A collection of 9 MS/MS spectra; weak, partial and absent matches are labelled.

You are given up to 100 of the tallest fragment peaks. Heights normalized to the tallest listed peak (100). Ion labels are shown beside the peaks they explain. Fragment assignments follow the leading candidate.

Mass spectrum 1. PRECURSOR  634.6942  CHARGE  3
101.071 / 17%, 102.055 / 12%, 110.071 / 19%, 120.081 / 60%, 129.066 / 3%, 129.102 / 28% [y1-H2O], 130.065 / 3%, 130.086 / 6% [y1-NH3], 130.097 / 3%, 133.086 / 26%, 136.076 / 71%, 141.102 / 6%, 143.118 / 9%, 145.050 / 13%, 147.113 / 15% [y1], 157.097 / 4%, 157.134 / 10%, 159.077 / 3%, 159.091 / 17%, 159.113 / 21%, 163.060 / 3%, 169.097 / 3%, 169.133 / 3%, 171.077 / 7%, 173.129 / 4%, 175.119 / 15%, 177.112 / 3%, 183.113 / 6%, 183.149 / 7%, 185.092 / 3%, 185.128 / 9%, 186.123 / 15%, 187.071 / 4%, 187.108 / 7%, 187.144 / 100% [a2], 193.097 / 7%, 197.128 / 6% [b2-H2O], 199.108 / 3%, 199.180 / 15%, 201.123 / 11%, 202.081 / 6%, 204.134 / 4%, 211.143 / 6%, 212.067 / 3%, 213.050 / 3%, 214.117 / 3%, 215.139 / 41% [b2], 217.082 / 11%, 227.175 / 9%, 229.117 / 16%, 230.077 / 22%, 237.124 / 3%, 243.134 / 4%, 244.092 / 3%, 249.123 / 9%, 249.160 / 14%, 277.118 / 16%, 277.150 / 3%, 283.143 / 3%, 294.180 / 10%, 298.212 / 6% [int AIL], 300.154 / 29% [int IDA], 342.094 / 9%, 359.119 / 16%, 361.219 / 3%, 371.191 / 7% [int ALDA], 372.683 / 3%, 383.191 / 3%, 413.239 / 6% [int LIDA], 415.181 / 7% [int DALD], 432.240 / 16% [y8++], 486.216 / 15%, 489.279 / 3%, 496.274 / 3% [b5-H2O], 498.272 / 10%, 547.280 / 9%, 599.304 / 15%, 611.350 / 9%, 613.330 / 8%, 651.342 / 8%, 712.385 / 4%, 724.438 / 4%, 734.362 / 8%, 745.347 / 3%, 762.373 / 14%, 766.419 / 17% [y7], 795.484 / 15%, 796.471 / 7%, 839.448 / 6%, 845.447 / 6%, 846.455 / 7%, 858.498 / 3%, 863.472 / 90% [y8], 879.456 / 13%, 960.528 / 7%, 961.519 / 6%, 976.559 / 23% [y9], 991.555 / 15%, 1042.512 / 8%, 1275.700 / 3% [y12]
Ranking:
1) TLIDALDAILPPARPT[Dehydrated]DK - 20%
2) TLIDALDAILPPARPTD[Dehydrated]K - 20%
The doubt is over which residue is modified.

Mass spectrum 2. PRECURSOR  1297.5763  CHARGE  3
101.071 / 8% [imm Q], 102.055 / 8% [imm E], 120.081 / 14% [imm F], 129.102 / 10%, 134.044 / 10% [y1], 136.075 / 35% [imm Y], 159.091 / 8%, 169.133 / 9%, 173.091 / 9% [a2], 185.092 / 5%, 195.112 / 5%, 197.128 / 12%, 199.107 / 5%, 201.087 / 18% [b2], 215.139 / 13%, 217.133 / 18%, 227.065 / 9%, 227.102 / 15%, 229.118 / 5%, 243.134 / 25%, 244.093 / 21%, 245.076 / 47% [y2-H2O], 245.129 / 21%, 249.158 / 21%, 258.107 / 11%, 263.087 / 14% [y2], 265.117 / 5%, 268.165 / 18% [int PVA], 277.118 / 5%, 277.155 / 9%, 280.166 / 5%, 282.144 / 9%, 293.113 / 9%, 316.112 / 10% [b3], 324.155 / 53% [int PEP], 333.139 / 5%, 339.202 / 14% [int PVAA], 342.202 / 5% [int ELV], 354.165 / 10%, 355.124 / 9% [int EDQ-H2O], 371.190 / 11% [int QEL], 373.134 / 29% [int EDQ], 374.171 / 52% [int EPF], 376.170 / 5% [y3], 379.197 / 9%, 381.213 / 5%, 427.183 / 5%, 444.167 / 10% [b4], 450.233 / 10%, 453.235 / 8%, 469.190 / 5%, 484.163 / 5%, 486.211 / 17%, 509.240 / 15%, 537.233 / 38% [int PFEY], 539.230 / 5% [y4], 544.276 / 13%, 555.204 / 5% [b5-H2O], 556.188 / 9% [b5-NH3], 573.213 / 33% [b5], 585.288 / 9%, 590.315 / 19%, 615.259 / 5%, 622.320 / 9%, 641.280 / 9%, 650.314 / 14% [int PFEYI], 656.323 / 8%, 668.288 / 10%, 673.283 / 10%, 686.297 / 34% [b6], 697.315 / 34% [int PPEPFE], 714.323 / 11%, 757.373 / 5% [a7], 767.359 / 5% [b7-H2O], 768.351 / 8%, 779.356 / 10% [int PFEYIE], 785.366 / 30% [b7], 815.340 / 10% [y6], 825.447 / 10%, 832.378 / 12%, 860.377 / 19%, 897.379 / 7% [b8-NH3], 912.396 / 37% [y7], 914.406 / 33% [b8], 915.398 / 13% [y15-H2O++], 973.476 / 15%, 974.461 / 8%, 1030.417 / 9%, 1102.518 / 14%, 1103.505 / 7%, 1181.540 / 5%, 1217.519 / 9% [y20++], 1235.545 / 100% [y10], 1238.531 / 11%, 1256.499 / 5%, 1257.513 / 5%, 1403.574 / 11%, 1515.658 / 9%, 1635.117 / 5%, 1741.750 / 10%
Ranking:
1) AEDQELVEPVAAFGPMNDEEKEPEPPEPFEYIED with an M+1 precursor - 85%
Molecular formula: C172H249N37O64S
Calculated mass: 3888.7088 Da
Backbone bonds with an ion: 15 of 33
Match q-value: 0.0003

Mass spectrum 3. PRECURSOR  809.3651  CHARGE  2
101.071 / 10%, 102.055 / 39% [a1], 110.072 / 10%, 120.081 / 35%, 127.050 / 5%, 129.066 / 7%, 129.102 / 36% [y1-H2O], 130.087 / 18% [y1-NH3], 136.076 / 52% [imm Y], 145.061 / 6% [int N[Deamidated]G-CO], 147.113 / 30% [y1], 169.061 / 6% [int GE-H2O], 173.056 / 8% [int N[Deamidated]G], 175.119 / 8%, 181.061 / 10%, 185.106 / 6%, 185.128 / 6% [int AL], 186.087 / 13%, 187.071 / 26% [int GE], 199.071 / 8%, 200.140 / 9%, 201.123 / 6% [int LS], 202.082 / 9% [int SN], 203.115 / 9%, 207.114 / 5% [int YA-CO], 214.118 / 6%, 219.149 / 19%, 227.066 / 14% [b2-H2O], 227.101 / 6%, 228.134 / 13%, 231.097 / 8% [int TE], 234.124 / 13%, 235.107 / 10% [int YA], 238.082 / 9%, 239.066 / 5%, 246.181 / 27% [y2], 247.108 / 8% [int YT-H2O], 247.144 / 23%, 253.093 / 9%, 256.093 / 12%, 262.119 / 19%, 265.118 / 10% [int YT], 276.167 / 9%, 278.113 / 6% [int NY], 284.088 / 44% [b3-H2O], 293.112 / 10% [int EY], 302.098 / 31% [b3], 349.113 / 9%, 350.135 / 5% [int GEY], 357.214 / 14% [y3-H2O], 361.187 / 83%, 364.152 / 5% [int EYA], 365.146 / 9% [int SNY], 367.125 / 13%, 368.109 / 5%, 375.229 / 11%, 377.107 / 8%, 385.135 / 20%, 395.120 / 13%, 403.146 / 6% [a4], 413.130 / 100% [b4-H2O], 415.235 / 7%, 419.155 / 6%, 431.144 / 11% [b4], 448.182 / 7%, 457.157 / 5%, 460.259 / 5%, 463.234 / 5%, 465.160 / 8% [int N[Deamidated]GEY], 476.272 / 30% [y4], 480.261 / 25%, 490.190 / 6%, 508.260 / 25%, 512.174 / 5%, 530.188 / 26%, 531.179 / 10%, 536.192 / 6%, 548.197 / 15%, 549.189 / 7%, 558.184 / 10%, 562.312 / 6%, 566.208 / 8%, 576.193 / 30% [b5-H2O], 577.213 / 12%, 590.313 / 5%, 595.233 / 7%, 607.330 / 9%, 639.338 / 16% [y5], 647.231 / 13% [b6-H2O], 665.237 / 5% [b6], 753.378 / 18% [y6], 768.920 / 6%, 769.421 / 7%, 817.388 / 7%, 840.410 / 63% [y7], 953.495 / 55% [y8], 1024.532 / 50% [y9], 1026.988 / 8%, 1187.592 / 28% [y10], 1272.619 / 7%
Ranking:
1) EN[Deamidated]GEYALSNYTEVK - 98%
Molecular formula: C70H104N16O28
Calculated mass: 1616.7206 Da
Error: -3.1 ppm
Backbone bonds with an ion: 10 of 13
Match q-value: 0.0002

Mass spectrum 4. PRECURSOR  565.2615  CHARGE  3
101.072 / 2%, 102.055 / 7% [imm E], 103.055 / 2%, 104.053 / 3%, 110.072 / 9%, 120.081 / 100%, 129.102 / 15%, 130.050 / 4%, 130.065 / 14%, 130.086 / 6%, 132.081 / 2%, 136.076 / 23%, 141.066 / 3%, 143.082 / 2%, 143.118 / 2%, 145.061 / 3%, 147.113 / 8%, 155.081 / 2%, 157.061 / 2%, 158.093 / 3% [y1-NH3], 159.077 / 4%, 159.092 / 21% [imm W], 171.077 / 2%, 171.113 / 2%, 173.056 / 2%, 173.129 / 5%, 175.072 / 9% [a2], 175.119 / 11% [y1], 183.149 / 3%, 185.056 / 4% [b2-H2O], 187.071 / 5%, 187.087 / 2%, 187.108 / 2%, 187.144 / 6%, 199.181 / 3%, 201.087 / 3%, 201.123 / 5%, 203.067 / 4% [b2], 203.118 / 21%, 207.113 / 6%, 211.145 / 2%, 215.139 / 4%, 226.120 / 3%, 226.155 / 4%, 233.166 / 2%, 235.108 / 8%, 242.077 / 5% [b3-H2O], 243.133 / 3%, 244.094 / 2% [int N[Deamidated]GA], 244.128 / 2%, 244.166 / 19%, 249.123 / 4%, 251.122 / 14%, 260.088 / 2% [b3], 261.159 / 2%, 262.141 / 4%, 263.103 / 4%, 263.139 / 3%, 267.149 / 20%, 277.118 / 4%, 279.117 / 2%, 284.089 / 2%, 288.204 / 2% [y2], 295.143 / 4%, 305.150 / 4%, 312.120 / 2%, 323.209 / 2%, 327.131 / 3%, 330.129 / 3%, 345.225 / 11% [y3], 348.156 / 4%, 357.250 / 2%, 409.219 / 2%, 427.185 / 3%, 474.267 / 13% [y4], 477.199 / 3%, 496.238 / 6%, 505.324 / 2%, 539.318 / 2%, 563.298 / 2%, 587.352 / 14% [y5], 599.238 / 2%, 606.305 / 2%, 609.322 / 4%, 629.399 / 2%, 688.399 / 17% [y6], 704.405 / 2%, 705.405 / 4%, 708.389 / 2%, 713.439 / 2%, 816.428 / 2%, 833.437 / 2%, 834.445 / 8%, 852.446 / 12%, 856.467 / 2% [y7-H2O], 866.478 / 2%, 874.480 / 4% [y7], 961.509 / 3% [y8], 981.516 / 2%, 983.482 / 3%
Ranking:
1) DSGEN[Deamidated]GATSWTLEGLR - 90%
Molecular formula: C70H108N20O29
Calculated mass: 1692.7591 Da
Error: +2.1 ppm
Backbone bonds with an ion: 10 of 15

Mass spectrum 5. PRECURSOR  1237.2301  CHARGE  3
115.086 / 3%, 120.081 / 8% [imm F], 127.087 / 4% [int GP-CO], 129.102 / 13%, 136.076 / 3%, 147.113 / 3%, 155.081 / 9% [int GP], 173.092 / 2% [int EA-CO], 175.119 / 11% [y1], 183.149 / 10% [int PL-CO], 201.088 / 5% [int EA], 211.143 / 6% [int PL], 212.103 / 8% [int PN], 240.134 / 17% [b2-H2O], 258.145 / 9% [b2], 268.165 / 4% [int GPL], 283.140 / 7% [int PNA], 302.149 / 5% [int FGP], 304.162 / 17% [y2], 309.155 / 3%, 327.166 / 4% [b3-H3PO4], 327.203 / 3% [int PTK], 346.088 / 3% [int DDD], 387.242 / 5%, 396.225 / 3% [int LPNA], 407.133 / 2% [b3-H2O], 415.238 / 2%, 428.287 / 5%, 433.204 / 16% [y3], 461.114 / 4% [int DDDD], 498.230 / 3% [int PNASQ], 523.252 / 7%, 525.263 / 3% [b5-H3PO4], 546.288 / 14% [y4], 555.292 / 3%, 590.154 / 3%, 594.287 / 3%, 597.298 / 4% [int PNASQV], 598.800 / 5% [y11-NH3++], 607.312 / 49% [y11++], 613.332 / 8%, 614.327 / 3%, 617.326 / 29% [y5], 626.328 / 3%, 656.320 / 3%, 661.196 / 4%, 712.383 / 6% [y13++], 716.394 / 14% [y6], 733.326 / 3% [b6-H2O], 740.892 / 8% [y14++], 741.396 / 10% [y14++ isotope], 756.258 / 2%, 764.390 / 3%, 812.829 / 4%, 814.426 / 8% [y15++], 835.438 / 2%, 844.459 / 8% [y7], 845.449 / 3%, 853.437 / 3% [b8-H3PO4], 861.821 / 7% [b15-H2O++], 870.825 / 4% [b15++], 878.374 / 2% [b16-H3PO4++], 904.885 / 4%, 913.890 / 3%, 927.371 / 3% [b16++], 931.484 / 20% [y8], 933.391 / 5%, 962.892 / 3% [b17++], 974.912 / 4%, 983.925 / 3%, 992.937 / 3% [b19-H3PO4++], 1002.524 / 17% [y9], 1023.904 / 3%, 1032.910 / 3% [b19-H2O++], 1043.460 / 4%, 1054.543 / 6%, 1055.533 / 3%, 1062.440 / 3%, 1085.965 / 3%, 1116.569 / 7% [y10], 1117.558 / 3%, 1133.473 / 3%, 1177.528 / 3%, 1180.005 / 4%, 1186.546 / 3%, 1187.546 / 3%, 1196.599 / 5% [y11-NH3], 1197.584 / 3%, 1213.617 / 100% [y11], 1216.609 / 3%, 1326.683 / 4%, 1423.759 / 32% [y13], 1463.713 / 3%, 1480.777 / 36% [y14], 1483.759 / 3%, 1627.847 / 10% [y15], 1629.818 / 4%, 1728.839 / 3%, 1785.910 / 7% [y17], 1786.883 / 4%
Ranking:
1) EKS[Phospho]PTKEAEAEDDDDLAGTFGPLPNASQVALEER - 98%
Molecular formula: C153H242N41O64P
Calculated mass: 3708.6680 Da
Error: +0.1 ppm
Backbone bonds with an ion: 18 of 33

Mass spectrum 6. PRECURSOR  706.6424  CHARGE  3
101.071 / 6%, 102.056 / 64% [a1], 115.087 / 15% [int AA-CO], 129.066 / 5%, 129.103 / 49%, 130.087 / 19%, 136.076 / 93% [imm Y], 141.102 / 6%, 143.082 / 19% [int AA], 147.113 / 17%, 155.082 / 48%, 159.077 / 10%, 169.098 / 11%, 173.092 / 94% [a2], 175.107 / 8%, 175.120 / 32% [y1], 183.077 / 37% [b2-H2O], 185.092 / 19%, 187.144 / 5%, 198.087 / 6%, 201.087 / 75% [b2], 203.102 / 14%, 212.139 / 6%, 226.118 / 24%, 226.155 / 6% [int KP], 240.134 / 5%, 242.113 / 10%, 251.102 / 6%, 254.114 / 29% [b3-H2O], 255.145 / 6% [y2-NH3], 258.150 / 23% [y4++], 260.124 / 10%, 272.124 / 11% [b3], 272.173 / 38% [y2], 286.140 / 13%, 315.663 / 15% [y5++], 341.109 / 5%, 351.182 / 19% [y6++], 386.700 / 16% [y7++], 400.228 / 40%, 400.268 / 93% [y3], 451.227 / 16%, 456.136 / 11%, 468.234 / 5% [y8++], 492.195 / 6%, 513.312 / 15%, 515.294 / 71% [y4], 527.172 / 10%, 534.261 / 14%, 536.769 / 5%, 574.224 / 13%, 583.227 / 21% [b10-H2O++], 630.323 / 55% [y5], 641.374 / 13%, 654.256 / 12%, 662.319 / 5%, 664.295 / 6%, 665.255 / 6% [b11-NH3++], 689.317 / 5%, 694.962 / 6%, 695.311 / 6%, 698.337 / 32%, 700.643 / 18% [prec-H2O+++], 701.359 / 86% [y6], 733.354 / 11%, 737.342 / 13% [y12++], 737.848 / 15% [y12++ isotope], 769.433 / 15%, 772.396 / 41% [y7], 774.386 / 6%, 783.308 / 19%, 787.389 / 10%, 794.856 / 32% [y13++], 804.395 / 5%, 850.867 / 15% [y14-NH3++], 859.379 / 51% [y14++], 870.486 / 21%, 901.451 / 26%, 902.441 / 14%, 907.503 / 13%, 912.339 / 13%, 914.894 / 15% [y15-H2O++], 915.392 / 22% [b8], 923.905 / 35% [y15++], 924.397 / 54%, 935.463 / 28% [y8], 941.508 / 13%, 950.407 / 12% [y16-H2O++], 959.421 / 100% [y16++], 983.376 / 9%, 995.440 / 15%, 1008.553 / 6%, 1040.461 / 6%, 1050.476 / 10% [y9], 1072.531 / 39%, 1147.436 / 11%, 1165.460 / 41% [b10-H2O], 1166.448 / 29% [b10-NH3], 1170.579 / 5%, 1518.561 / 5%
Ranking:
1) EAAEEDRNH[Oxidation]DYAADDKPR - 75%

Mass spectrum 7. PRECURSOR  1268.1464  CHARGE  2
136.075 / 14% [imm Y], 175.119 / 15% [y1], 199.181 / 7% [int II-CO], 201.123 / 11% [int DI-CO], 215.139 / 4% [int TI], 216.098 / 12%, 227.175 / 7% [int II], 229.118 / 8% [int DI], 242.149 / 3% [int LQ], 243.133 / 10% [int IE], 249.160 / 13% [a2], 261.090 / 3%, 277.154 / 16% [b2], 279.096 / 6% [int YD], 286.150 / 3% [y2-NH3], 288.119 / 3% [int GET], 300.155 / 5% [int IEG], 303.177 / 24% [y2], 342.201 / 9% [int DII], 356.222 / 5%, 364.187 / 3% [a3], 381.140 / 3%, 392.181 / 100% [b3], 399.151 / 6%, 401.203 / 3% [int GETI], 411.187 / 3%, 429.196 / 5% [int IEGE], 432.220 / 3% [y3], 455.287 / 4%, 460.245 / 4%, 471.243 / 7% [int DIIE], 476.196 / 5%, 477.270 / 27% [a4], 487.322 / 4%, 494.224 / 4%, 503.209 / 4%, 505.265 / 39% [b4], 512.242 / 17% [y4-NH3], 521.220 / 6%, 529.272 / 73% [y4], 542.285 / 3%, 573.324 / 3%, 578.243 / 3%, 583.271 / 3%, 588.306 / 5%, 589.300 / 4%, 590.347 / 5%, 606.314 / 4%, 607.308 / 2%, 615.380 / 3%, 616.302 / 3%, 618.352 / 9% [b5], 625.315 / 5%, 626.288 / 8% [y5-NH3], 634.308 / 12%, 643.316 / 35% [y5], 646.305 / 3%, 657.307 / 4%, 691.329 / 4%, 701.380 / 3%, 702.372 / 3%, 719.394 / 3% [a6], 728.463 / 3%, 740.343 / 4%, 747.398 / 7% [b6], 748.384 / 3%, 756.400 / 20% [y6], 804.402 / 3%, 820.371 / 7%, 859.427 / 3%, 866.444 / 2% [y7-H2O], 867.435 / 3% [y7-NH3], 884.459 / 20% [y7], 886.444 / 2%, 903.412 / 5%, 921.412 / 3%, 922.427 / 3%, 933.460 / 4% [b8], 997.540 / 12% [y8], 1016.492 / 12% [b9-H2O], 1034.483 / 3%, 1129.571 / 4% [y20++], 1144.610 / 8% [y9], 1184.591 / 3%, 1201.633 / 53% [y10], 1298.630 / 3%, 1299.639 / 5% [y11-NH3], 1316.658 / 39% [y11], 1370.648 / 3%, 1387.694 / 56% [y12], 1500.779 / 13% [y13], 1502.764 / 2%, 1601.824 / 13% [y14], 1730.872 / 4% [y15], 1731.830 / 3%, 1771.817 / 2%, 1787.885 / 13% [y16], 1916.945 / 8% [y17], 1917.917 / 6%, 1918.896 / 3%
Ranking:
1) LYDIIEGETIAN[Deamidated]GFLQLNPEQR with an M+1 precursor - 90%
Molecular formula: C113H176N28O38
Calculated mass: 2533.2700 Da
Backbone bonds with an ion: 20 of 21

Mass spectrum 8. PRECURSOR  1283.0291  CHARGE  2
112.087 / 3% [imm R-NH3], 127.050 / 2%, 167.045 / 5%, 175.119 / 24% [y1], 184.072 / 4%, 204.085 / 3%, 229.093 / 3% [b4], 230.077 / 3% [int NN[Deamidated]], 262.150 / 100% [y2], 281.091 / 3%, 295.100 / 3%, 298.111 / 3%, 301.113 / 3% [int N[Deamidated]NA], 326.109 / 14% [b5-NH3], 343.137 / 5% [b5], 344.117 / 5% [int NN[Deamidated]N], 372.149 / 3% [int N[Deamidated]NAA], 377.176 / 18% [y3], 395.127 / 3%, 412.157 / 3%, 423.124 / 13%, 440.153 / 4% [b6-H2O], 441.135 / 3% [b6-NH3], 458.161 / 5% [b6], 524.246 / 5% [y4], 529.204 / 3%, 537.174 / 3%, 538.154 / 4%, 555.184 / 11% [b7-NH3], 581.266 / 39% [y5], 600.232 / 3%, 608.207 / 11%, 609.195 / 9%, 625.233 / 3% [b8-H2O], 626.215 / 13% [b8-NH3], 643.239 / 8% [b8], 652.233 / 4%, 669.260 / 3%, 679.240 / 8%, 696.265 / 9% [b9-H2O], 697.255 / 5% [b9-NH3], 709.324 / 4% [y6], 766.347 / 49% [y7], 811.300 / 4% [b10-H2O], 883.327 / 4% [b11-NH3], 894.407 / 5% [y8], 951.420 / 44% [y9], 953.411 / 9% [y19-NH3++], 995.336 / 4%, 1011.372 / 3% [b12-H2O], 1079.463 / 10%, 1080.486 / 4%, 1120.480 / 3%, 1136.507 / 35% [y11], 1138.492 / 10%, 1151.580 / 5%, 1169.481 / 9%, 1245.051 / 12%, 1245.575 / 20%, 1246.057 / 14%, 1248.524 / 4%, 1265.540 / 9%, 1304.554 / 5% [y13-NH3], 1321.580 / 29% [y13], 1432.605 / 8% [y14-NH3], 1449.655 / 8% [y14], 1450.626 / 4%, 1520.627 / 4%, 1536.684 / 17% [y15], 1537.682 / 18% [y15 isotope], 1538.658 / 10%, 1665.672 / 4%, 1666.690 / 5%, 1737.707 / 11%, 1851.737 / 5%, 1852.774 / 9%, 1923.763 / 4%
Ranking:
1) GGGGNN[Deamidated]NAADAESQGQGQGQGQGFDSR - 55%
2) GGGGN[Deamidated]NNAADAESQGQGQGQGQGFDSR - 45%
The doubt is over which residue is modified.

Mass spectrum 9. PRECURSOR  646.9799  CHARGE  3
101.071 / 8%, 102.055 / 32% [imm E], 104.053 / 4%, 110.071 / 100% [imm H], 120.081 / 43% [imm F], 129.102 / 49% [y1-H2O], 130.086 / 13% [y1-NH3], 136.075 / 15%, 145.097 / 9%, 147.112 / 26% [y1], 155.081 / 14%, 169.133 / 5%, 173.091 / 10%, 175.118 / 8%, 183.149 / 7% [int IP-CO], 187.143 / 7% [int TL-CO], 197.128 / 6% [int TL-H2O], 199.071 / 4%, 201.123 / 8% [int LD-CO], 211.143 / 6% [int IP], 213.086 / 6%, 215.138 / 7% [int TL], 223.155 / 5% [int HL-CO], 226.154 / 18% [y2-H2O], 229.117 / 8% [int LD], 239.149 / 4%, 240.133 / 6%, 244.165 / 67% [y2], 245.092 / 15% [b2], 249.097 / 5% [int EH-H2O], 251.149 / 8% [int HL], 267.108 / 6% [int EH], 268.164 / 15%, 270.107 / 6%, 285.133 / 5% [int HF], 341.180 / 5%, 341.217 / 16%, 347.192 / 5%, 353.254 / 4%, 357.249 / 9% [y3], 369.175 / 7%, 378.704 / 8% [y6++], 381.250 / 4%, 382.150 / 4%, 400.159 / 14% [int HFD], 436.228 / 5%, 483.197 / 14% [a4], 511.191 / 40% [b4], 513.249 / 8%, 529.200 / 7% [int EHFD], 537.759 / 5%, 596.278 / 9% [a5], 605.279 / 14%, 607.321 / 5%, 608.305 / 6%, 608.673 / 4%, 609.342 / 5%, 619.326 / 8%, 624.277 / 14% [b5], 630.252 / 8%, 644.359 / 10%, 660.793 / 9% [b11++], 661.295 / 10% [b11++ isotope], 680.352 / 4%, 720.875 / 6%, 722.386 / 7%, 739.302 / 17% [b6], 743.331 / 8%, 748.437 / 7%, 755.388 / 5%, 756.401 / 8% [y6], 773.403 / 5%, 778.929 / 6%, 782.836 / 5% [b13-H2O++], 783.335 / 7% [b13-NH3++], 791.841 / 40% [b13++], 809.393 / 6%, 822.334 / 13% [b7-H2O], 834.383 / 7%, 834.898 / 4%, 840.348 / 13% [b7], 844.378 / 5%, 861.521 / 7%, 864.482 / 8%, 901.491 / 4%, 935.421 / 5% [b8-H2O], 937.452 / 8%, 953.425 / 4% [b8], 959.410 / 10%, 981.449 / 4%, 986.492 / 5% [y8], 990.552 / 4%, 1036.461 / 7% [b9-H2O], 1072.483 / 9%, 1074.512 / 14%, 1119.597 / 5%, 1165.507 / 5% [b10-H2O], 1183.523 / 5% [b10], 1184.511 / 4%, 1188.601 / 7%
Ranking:
1) FN[Ammonia-loss]EHLDTLTEHFDIPK - 70%

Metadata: Sample species: Drosophila melanogaster. Digestion enzyme: trypsin. Run on Q Exactive, fragmented with HCD.